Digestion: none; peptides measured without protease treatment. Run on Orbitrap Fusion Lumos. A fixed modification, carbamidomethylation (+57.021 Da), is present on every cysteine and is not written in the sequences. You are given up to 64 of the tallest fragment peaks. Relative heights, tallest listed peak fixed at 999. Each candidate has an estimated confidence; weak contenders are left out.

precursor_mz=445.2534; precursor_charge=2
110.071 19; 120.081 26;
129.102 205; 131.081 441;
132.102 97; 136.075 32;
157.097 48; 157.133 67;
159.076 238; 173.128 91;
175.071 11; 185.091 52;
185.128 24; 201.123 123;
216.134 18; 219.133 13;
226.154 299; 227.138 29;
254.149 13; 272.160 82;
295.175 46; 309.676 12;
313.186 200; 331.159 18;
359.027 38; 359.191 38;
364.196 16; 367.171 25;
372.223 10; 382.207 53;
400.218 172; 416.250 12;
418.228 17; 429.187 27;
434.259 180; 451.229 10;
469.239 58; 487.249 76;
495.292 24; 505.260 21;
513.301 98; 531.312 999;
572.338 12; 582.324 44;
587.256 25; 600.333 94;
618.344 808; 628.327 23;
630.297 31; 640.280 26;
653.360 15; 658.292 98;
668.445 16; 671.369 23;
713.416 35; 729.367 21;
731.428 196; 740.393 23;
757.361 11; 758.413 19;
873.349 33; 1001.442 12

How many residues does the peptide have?
Number of residues: 9.

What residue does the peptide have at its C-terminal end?
Leucine or isoleucine, L/I.

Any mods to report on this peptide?
No, nothing to report.

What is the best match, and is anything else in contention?
SAISPKSSL [0.99]

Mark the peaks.
a2 = 131.081 | y1 = 132.102 | SP-CO internal = 157.097 | AI-CO internal = 157.133 | b2 = 159.076 | SS internal = 175.071 | SP internal = 185.091 | AI internal = 185.128 | y2-H2O = 201.123 | KS internal = 216.134 | y2 = 219.133 | PK internal = 226.154 | b3-H2O = 254.149 | b3 = 272.160 | SPK-H2O internal = 295.175 | y6 2+ = 309.676 | SPK internal = 313.186 | b4 = 359.191 | SPKS internal = 400.218 | y4-H2O = 416.250 | y4 = 434.259 | y5-H2O = 513.301 | y5 = 531.312 | y6-H2O = 600.333 | y6 = 618.344 | b7-H2O = 653.360 | b7 = 671.369 | y7-H2O = 713.416 | y7 = 731.428 | b8-H2O = 740.393

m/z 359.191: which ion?
The peak at m/z 359.191 is b4: the first 4 residues (SAIS), charge 1+.

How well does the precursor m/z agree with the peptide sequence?
With a calculated m/z of 445.2531, the error comes to +0.7 ppm.

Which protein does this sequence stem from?
Zinc finger CCCH domain-containing protein 8 (ZC3H8, Q8N5P1, Homo sapiens), residues 56 to 64.

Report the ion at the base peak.
m/z 531.312 = y5; the last 5 residues (PKSSL), charge 1+.